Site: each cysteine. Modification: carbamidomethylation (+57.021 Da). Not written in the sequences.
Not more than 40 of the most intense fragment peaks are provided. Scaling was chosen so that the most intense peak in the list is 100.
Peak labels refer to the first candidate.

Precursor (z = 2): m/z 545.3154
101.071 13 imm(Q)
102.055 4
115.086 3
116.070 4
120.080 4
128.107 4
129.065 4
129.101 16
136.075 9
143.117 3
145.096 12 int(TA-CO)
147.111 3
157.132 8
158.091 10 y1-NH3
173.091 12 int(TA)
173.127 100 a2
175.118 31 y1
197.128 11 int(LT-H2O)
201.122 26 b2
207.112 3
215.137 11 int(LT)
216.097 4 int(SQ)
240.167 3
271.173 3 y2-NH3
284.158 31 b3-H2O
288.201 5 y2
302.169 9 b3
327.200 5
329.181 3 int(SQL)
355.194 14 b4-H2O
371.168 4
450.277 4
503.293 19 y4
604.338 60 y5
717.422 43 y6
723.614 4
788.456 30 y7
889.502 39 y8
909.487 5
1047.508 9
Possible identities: {"SLTAITSQLR": "secure"}
Modifications: none; Chemical formula: C46H84N14O16; Calculated mass: 1088.6190 Da; Precursor error: -2.5 ppm; Intensity explained: 83%; Bonds covered: 7 of 9; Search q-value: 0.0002; From protein: Membrane protein (SCO2255, Q8CK00); Protein positions: 281-290; Organism: Streptomyces coelicolor; Measured neutral mass: 1088.616 Da; Residues whose order the peaks leave open: S1-L2, S7-Q8

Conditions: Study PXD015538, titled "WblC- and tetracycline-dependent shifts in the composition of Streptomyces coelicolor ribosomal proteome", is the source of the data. Species sampled: Streptomyces coelicolor A3(2). Recorded for this sample: strain: A3(2); material: 70S ribosome fraction; genotype: wild type; treatment: untreated. Protease: trypsin. Which instrument and fragmentation? Q Exactive and HCD.